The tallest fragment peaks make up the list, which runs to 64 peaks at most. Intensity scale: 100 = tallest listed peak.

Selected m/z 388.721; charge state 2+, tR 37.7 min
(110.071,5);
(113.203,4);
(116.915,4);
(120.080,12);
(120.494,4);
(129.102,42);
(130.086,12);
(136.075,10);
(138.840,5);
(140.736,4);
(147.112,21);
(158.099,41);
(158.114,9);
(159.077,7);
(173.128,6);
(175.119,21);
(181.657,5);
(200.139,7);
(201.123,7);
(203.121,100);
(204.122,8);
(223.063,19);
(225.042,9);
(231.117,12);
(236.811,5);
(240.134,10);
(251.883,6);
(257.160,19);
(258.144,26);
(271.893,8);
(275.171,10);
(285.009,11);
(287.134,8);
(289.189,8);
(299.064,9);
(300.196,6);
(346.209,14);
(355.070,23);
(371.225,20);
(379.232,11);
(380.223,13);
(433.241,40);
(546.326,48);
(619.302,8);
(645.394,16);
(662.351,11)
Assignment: MVISAQK
Confidence: 0.99
PTMs: none | Chemical formula: C33H61N9O10S | Calculated monoisotopic mass: 775.4262 Da | Order not shown by the fragments: none
Fragment matches: 129.102: y(1)-18, 130.086: y(1)-17, 147.112: y(1), 159.077: int SA, 173.128: int IS-28, 201.123: int IS, 203.121: a(2), 204.122: a(2) isotope, 231.117: b(2), 257.160: y(2)-18, 258.144: y(2)-17, 275.171: y(2), 287.134: int SAQ, 346.209: y(3), 433.241: y(4), 546.326: y(5), 645.394: y(6)

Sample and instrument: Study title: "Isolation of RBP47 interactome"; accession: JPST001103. Taxon: Arabidopsis thaliana. Conditions of this sample: material: leaf; extract: anti-GFP immunoprecipitate, on-bead tryptic digest. enzyme=trypsin. For these measurements the instrument was LTQ Orbitrap.